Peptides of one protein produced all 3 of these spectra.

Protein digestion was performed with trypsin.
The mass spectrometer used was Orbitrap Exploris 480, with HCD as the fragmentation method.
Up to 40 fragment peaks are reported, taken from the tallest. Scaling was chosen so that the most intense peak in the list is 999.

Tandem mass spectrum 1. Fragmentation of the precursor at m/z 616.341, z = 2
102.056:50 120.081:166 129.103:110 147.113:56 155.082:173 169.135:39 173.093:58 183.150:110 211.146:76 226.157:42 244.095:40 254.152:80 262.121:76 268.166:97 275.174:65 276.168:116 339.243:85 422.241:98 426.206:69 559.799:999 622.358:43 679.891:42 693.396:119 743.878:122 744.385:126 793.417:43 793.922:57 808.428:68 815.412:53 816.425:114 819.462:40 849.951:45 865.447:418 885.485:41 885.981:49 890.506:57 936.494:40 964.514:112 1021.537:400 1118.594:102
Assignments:
* 120.081 = Imm-F
* 129.103 = y1-H2O
* 147.113 = y1
* 155.082 = internal PG
* 183.150 = a2
* 211.146 = b2
* 244.095 = internal GDA
* 254.152 = internal PGV
* 268.166 = b3
* 275.174 = y3
* 422.241 = y4
* 559.799 = y12++
* 622.358 = y6
* 693.396 = y7
* 808.428 = y8
* 865.447 = y9
* 964.514 = y10
* 1021.537 = y11
* 1118.594 = y12
Match: LPGVGDASIFGAK
ID confidence: almost certain

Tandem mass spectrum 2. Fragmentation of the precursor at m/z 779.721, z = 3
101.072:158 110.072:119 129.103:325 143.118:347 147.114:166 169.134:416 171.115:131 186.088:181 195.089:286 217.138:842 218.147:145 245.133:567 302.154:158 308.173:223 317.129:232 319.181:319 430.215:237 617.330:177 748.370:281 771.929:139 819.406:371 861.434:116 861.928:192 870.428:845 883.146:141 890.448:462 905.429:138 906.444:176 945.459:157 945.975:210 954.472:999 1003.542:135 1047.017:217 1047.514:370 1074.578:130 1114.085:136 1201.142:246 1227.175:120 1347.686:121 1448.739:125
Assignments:
* 101.072 = Imm-Q
* 110.072 = Imm-H
* 129.103 = y1-H2O
* 147.114 = y1
* 186.088 = internal GQ
* 195.089 = internal GH
* 217.138 = a2
* 245.133 = b2
* 302.154 = b3
* 317.129 = internal MGQ
* 430.215 = b4
* 617.330 = y6
* 748.370 = y7
* 819.406 = y8
* 870.428 = y18++
* 890.448 = y9
* 945.459 = y20-H2O++
* 954.472 = y20++
* 1003.542 = y10
* 1047.017 = y22++
* 1047.514 = y22++ isotope
* 1074.578 = y11
Match: IMGQPAPGHTSGEALAAMEQAAAK
ID confidence: almost certain

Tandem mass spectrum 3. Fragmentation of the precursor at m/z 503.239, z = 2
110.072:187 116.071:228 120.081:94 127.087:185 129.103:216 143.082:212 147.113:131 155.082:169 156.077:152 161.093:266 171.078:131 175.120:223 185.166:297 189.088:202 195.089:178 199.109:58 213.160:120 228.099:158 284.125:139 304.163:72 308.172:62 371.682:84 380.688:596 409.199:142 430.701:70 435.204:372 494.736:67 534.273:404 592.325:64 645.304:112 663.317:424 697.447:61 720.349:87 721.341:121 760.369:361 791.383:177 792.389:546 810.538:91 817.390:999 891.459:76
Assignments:
* 127.087 = internal GP-CO
* 155.082 = internal GP
* 161.093 = a2
* 171.078 = b2-H2O
* 175.120 = y1
* 189.088 = b2
* 228.099 = b3-H2O
* 284.125 = internal GPE
* 304.163 = y2
* 371.682 = y6-H2O++
* 380.688 = y6++
* 409.199 = y7++
* 435.204 = y3
* 534.273 = y4
* 645.304 = y5-H2O
* 663.317 = y5
* 760.369 = y6
* 817.390 = y7
Match: STGPEVMER
ID confidence: almost certain

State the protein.
Hydrophobe/amphiphile efflux-1 family RND transporter (C3Y92_13040, A0A4P6HPS4, Solidesulfovibrio carbinolicus).

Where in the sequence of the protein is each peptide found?
LPGVGDASIFGAK (170-182), STGPEVMER (808-816), IMGQPAPGHTSGEALAAMEQAAAK (825-848).

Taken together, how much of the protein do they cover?
Out of 1049 residues, 46; that is 4%.